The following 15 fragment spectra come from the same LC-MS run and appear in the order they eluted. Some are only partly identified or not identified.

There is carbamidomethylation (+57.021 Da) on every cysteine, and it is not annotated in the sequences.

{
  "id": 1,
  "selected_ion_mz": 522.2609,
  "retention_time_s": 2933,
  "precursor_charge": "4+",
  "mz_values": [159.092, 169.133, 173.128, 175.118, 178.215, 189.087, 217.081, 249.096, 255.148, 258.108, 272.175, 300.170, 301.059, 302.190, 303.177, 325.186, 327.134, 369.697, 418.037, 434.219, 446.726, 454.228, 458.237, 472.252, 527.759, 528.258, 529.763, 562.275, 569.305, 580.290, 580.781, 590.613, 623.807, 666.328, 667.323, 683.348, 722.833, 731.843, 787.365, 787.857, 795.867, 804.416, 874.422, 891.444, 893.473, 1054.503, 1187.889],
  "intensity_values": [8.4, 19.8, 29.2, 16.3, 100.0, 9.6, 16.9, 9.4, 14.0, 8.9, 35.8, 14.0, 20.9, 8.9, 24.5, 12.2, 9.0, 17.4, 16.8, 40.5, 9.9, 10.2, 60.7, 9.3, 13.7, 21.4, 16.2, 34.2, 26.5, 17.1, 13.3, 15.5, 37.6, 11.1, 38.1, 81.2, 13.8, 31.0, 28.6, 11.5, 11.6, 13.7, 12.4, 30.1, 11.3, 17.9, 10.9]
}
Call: WLPVQESSTDDK(gg)KPGER (low, 60%); or WLPVQESSTDDKK(gg)PGER (very low, 35%)
From protein: Signal peptidase complex subunit 1 (SPCS1, Q9Y6A9); Species: Homo sapiens
Identified fragments, taking the likeliest candidate: W immonium (159.092) | y1 (175.118) | a2 (272.175) | b2 (300.170) | int. PVQ (325.186) | int. PVQE (454.228) | y4 (458.237) | y7^2 (472.252) | y8^2 (529.763) | y5-17 (569.305) | y9^2 (580.290) | y10^2 (623.807) | y11^2 (667.323) | y12-18^2 (722.833) | y12^2 (731.843) | y13-17^2 (787.365) | y13^2 (795.867)

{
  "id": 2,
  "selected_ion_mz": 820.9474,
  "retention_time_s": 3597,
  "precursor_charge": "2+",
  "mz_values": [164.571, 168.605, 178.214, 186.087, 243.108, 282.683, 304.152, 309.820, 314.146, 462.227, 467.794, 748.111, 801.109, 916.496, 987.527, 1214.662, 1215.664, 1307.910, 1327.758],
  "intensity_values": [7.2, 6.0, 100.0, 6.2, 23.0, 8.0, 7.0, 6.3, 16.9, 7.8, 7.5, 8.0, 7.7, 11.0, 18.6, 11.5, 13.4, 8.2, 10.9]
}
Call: NQALNIAWQK(gg)VNK (moderate, 80%); or NQALNIAWQKVNK(gg) (very low, 10%)
From protein: Structural maintenance of chromosomes protein 2 (SMC2, O95347); Species: Homo sapiens
Identified fragments, taking the likeliest candidate: b2 (243.108) | b3 (314.146) | y6 (916.496) | y7 (987.527) | y9 (1214.662) | y9+i (1215.664) | y10 (1327.758)

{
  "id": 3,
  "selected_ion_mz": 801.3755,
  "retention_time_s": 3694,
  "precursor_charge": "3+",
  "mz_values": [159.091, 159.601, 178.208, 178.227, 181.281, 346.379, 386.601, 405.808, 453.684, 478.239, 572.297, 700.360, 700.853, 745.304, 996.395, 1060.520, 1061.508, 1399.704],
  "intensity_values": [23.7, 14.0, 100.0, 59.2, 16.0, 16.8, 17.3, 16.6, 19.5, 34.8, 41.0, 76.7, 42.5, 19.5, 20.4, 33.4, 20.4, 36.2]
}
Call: WNSDDLNASPK(gg)TSATQPWNR (low, 60%); or none of these (low, 40%)
Identified fragments: W immonium (159.091) | y4 (572.297) | y5 (700.360) | y9 (1060.520) | y11 (1399.704)

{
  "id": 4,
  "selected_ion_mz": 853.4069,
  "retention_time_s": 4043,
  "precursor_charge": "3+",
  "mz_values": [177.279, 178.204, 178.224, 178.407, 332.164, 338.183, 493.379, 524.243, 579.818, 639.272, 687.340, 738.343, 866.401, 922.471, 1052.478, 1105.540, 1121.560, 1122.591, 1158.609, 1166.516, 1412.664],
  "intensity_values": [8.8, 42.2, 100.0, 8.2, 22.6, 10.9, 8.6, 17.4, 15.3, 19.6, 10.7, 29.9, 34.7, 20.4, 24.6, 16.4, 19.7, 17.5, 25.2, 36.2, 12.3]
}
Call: M(ox)AIQTQQSK(gg)FVNWQVDGEYR (high, 90%)
Error: -1.2 ppm; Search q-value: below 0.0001; From protein: Mitochondrial import receptor subunit TOM40 homolog (TOMM40, O96008); Species: Homo sapiens
Identified fragments: b3 (332.164) | y2 (338.183) | y4 (524.243) | y5 (639.272) | y6 (738.343) | y7 (866.401) | y8 (1052.478) | y9 (1166.516) | y11 (1412.664)

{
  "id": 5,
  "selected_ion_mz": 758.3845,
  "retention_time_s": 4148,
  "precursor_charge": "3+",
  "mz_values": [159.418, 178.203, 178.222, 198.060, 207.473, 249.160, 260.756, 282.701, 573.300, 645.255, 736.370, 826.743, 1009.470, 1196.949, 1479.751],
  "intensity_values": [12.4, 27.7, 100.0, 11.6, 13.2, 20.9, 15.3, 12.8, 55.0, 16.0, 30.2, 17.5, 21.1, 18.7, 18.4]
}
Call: LYQAQALYK(gg)ACLYPEATR (low, 60%); or none of these (low, 40%)
Identified fragments: a2 (249.160) | y5 (573.300) | y6 (736.370) | y8 (1009.470)

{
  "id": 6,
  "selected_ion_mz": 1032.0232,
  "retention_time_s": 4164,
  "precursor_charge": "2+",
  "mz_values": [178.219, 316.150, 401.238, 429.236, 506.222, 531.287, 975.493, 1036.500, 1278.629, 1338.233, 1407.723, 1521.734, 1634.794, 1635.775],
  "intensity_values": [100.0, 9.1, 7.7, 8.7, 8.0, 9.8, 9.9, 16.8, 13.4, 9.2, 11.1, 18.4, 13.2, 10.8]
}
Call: ITDVLDQK(gg)NYVEELNR (high, 90%)
Error: -0.6 ppm; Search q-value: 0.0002; From protein: RUN and FYVE domain-containing protein 1 (RUFY1, Q96T51); Species: Homo sapiens
Identified fragments: int. TDV (316.150) | a4 (401.238) | b4 (429.236) | int. NYVE (506.222) | y4 (531.287) | y15^2 (975.493) | y8 (1036.500) | y9 (1278.629) | y11 (1521.734) | y12 (1634.794)

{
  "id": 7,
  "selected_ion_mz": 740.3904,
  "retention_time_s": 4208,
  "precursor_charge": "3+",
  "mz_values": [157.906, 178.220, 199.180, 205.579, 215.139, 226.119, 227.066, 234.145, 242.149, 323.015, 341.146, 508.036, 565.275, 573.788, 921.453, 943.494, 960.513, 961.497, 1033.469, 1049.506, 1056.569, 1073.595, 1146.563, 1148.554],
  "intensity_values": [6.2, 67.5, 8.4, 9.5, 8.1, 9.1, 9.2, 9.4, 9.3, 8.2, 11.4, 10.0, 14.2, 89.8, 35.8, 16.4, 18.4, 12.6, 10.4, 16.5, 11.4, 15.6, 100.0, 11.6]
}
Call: ITK(gg)FLENIPQDSSDAIVSK (high, 90%)
Error: +0.6 ppm; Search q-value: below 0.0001; From protein: TBC1 domain family member 7 (TBC1D7, Q9P0N9); Species: Homo sapiens
Identified fragments: b2 (215.139) | int. PQ (226.119) | y2 (234.145) | int. PQD (341.146) | y11-17^2 (565.275) | y11^2 (573.788) | y9 (921.453) | b7-17 (943.494) | b7 (960.513) | y10 (1049.506) | b8-17 (1056.569) | b8 (1073.595) | y11 (1146.563)

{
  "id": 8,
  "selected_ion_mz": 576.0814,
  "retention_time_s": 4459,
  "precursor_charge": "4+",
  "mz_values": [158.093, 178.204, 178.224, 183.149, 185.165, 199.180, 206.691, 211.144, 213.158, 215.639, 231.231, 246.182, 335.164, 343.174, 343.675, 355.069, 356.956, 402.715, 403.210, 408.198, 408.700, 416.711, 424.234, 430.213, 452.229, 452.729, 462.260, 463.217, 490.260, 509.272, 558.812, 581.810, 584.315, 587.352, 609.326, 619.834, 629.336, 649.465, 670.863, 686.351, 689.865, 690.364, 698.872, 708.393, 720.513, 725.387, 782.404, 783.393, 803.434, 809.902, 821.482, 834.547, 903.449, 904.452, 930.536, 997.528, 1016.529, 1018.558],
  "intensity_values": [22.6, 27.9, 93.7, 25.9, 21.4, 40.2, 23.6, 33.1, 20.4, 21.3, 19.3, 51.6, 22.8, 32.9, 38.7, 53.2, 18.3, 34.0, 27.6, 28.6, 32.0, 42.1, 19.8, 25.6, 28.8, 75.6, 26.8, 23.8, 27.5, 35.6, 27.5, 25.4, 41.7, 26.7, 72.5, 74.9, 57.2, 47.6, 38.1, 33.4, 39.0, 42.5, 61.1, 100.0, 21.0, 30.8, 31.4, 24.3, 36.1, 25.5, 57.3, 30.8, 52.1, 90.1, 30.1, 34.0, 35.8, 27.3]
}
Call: LPLLLVANAGTAAVGHTDK(gg)IGR (high, 90%)
Error: +0.0 ppm; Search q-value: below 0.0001
Identified fragments: y1-17 (158.093) | a2 (183.149) | b2 (211.144) | y8-18^2 (490.260) | y10^2 (584.315) | y4 (587.352) | y11^2 (619.834) | b6 (649.465) | y13-18^2 (689.865) | y13-17^2 (690.364) | y13^2 (698.872) | b7 (720.513) | y14-18^2 (725.387) | y15-18^2 (782.404) | y6 (803.434) | b8 (834.547) | y8 (997.528)

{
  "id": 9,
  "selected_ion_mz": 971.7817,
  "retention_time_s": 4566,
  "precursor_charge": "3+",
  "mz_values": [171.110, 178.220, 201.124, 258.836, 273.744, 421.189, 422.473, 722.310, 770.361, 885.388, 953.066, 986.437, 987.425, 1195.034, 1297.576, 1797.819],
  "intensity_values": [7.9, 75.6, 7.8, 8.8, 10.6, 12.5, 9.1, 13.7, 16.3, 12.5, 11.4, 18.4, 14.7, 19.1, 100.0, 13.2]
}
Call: IDPTVTMMQVEEK(gg)PDVTYSDVGGCK (high, 90%)
Error: -0.3 ppm; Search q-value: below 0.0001; From protein: 26S proteasome regulatory subunit 7 (PSMC2, P35998); Species: Homo sapiens
Identified fragments: a2 (201.124) | y4 (421.189) | y7 (722.310) | y13^2 (770.361) | y8 (885.388) | y9 (986.437) | y12 (1297.576) | y15 (1797.819)

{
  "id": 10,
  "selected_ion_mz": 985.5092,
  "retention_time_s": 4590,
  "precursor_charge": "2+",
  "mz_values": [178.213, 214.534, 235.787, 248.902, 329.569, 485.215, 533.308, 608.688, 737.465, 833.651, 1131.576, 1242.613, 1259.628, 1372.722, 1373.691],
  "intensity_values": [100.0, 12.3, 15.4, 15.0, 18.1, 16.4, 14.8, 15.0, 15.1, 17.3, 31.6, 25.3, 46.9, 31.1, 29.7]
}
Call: (pyro)-QMK(gg)LLQQQNDITGLSR (high, 90%)
Error: -0.6 ppm; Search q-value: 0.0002; From protein: E3 ubiquitin-protein ligase TRIM33 (TRIM33, Q9UPN9); Species: Homo sapiens
Identified fragments: b3 (485.215) | y5 (533.308) | y10 (1131.576) | y11-17 (1242.613) | y11 (1259.628) | y12 (1372.722)

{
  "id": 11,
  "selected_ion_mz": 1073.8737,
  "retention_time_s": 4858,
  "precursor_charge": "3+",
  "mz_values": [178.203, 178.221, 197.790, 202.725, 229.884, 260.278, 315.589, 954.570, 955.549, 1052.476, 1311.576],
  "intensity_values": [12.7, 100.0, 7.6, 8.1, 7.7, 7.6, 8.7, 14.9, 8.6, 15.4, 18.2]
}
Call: VSLAEK(gg)VIPATDLSEQISTAGTEASGTGNMK (low, 60%); or none of these (low, 40%)
Identified fragments: b8 (954.570) | y11 (1052.476) | y14 (1311.576)

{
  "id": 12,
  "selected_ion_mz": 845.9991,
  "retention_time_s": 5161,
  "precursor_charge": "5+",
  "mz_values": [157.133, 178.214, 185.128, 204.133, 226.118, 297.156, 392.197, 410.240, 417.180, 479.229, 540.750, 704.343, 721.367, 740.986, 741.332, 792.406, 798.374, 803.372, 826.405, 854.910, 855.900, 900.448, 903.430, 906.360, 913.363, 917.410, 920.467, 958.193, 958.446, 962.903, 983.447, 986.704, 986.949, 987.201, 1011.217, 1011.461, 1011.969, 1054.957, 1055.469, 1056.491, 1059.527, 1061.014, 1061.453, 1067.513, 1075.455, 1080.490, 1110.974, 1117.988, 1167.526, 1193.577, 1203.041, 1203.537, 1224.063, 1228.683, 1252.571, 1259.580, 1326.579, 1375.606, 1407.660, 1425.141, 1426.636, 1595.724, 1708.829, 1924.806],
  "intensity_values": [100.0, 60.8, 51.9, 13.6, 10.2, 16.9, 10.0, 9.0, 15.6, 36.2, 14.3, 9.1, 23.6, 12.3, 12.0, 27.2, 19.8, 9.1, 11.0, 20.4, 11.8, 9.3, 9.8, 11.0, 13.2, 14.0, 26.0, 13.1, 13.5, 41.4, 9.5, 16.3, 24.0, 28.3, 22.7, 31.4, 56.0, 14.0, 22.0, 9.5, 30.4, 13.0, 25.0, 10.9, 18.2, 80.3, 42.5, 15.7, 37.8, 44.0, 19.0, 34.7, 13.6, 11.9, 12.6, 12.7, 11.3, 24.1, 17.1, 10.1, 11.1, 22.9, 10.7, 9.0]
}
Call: AIVDCGFEHPSEVQHECIPQAILGMDVLCQAK(gg)SGMGK (high, 90%)
Error: +1.6 ppm; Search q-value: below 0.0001
Identified fragments: a2 (157.133) | b2 (185.128) | y2 (204.133) | int. PQ (226.118) | int. PQA (297.156) | y4 (392.197) | int. IPQA (410.240) | int. LGMD (417.180) | y5 (479.229) | y9^2 (540.750) | y12^2 (704.343) | y6 (721.367) | y7 (792.406) | y14^2 (798.374) | y15^2 (854.910) | y8-17 (903.430) | y8 (920.467) | b18^2 (1054.957) | y19^2 (1059.527) | y9 (1080.490) | b20^2 (1167.526) | y10 (1193.577) | b21^2 (1203.041) | b21^2+i (1203.537) | b22^2 (1259.580) | y12 (1407.660) | y14 (1595.724) | y15 (1708.829)

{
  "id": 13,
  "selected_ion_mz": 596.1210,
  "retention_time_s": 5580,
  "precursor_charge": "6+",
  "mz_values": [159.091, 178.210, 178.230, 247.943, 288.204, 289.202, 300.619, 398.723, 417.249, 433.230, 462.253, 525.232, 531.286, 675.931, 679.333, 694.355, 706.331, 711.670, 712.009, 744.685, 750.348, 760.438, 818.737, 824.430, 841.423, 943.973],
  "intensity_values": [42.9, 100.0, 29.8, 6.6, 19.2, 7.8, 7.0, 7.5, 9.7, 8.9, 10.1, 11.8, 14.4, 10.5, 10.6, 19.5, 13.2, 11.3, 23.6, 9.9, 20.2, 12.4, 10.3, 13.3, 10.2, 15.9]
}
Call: YPIEHGIITNWDDMEK(gg)IWHHTFYNELR (high, 90%)
Error: +1.2 ppm; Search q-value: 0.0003
Identified fragments: W immonium (159.091) | y2 (288.204) | y3 (417.249) | b8^2 (462.253) | y4 (531.286) | b6-18 (679.333) | y5 (694.355) | y15^3 (711.670) | y15^3+i (712.009) | y6 (841.423) | y13^2 (943.973)

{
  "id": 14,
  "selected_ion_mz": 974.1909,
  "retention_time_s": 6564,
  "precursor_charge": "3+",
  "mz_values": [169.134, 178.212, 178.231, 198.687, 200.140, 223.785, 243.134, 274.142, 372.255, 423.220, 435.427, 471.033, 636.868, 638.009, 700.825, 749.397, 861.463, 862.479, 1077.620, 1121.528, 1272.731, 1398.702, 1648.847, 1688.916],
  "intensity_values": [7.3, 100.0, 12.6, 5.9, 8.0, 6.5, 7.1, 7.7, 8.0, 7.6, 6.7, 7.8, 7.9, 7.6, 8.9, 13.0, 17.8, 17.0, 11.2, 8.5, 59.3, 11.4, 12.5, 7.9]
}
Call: GTGK(gg)WTAISALEYGVPVTLIGEAVFAR (low, 60%); or none of these (low, 40%)
Identified fragments: y12^2 (636.868) | y7 (749.397) | y8 (862.479) | y12 (1272.731) | b15 (1648.847)

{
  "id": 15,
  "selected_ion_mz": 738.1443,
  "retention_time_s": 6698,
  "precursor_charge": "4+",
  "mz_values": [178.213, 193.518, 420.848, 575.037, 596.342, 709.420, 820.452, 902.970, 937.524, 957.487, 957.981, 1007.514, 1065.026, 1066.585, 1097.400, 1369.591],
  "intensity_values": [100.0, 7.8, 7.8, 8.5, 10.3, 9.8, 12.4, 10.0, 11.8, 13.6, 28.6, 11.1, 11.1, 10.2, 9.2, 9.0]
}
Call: TPAVIGGLLDVDCSEEVIK(gg)HLIMAVR (low, 60%); or none of these (low, 40%)
Identified fragments: b7 (596.342) | b8 (709.420) | b10 (937.524) | y15^2 (957.487) | y15^2+i (957.981)

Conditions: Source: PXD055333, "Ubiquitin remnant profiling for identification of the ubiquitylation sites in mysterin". Organism(s): Homo sapiens. The sample: strain: HEK293T; material: cells; genotype: mysterin RING finger mutant (H4014N) overexpression; extract: K-ε-GG ubiquitin remnant peptide enrichment. Enzymatic digestion was performed using trypsin. Peptides were fragmented with HCD and the spectra were recorded on Orbitrap Fusion Lumos.